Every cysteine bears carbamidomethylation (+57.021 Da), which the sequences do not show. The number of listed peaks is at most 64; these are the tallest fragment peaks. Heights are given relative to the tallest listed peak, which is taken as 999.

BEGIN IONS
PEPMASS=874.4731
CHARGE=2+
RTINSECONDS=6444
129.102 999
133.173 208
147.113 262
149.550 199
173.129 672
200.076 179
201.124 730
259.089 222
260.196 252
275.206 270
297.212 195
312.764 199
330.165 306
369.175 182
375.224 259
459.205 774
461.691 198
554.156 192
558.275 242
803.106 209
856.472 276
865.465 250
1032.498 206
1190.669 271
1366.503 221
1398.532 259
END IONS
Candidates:
1) TVEEVIEDKTDTIKK 0.90
Modified residues: none | Theoretical neutral mass: 1746.9251 Da | Intensity explained: 61% | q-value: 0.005 | From protein: long-chain-fatty-acid--CoA ligase (TRIADDRAFT_49993, B3RRR3) | Protein positions: 517-531 | Precursor neutral mass: 1746.932 Da
Ion assignments: y1-H2O = 129.102; y1 = 147.113; a2 = 173.129; b2 = 201.124; int EE = 259.089; y2 = 275.206; b3 = 330.165; b4 = 459.205; b5 = 558.275; precursor-H2O^2 = 865.465; y10 = 1190.669

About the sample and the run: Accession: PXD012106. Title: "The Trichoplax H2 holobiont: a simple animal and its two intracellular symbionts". Organism: Trichoplax sp. H2. Cleaved with trypsin. Instrument = Q Exactive; fragmentation = HCD.